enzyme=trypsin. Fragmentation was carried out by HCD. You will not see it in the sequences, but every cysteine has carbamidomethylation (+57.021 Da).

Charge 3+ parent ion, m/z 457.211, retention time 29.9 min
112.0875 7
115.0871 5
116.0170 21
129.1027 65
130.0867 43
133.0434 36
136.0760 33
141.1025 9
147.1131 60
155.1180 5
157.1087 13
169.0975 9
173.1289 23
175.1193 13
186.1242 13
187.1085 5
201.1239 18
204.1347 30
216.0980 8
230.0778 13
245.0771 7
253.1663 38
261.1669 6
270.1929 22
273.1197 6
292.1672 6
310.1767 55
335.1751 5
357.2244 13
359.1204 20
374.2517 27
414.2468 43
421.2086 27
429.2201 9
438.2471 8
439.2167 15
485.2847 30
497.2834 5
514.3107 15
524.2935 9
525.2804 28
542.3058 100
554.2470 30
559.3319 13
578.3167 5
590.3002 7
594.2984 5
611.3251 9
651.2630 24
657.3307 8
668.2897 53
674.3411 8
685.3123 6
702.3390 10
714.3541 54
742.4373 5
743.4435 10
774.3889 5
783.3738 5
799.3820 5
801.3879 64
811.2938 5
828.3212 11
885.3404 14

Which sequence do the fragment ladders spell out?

The 3+ precursor ion, m/z 457.211, has neutral mass 1368.611 Da.

For the y series, read from the C-terminus and start from water plus a proton (19.018):
y1 147.1131: +128.0953 = K
y2 310.1767: +163.0636 = Y
y3 439.2167: +129.0400 = E
y4 554.2470: +115.0303 = D
y5 668.2897: +114.0427 = N
y6 828.3212: +160.0315 = C(+57.02)
y7 885.3404: +57.0192 = G
From the end of the y ladder to the whole peptide (MH+): 484.28 = residues left unassigned

b series, read from the N-terminus, beginning at a proton (1.007):
b2 270.1929: +269.1856 = a gap, perhaps L/I + R
b3 357.2244: +87.0315 = S
b4 485.2847: +128.0603 = Q
b5 542.3058: +57.0211 = G
b6 702.3390: +160.0332 = C(+57.02)

So far the sequence reads [269.1856 Da]SQGCNDEYK, with masses in place of the unread parts.

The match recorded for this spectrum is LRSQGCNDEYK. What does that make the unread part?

269.1856: LR, 269.185 by calculation
The whole peptide comes to 1368.609 Da, against 1368.611 measured.

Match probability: 99%
Assignments:
| m/z | ion |
|---|---|
| 112.0875 | imm(R-NH3) |
| 129.1027 | y1-H2O |
| 130.0867 | y1-NH3 |
| 133.0434 | imm(C(cam)) |
| 136.0760 | imm(Y) |
| 147.1131 | y1 |
| 216.0980 | internal-SQ |
| 230.0778 | internal-ND |
| 245.0771 | internal-DE |
| 253.1663 | b2-NH3 |
| 270.1929 | b2 |
| 273.1197 | internal-SQG |
| 292.1672 | y2-H2O |
| 310.1767 | y2 |
| 357.2244 | b3 |
| 359.1204 | internal-NDE |
| 421.2086 | y3-H2O |
| 429.2201 | internal-RSQG |
| 439.2167 | y3 |
| 485.2847 | b4 |
| 514.3107 | a5 |
| 524.2935 | b5-H2O |
| 525.2804 | b5-NH3 |
| 542.3058 | b5 |
| 554.2470 | y4 |
| 651.2630 | y5-NH3 |
| 668.2897 | y5 |
| 674.3411 | a6 |
| 685.3123 | b6-NH3 |
| 702.3390 | b6 |
| 811.2938 | y6-NH3 |
| 828.3212 | y6 |
| 885.3404 | y7 |